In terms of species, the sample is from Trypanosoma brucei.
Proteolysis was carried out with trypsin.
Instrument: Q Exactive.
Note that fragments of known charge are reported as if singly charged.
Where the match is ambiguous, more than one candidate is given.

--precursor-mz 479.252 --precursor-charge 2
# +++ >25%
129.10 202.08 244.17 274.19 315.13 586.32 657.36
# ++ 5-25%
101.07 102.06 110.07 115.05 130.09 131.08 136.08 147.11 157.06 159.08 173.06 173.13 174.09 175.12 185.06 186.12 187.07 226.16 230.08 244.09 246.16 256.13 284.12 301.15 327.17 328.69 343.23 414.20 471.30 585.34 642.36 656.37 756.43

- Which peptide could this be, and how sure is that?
  1. SNVADQVPK: confident

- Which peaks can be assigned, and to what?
  202.08: b2 | 244.17: y2 | 657.36: y6 | 586.32: y5 | 315.13: int(ADQ) | 129.10: y1-H2O | 756.43: y7 | 185.06: b2-NH3 | 414.20: int(VADQ) | 147.11: y1 | 226.16: y2-H2O | 301.15: b3 | 174.09: a2 | 244.09: int(DQ) | 159.08: int(AD-CO) | 284.12: b3-NH3 | 471.30: y4 | 101.07: Imm-Q | 187.07: int(AD) | 130.09: y1-NH3 | 343.23: y3

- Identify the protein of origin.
  Dynamin, putative (Tb03.48K5.290, Q582R3), residues 584 to 592; it is shared, with other genes numbering 1.